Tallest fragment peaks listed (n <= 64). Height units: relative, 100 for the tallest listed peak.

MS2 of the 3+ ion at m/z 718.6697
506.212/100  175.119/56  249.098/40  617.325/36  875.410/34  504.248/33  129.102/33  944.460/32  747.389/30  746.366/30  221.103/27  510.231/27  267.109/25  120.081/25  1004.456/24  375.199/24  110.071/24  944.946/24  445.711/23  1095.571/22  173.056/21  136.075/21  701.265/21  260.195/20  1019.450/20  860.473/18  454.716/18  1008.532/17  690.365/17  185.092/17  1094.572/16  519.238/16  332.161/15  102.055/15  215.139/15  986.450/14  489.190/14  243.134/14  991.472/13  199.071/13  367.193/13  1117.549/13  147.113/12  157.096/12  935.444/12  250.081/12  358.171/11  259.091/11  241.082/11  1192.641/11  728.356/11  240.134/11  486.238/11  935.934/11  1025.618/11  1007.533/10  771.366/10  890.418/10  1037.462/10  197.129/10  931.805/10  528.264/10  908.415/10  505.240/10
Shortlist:
1) EHQDRIEELEEELEAER: 0.99
PTMs: none
Molecular formula: C88H140N26O37
Error: +0.0 ppm
Matched intensity: 51%
Cleavages seen: 10 of 16
Measured neutral mass: 2152.987 Da
Residues the ladder does not order: E1-H2, Q3-E7, A15-E16
Ions assigned:
* 175.119 = y1 +R
* 375.199 = y3 +AE
* 504.248 = y4 +E
* 617.325 = y5 +L
* 746.366 = y6 +E
* 875.410 = y7 +E
* 1004.456 = y8 +E
* 1117.549 = y9 +L
* 944.460 = y15++
* 267.109 = b2 +EH
* 908.415 = b7
* 454.716 = b7++
* 1037.462 = b8 +E
* 519.238 = b8++
* 890.418 = b14++
* 358.171 = y3-NH3
* 486.238 = y4-H2O
* 728.356 = y6-H2O
* 986.450 = y8-H2O
* 935.444 = y15-H2O++
* 935.934 = y15-NH3++
* 249.098 = b2-H2O
* 445.711 = b7-H2O++
* 1019.450 = b8-H2O
* 510.231 = b8-H2O++
* 102.055 = a1
* 215.139 = internal-IE-CO
* 241.082 = internal-EE-H2O
* 243.134 = internal-IE
* 259.091 = internal-EE
* 110.071 = imm(H)

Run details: Sample details: run type: standard. The fragmentation method was HCD. Source: synthetic peptides.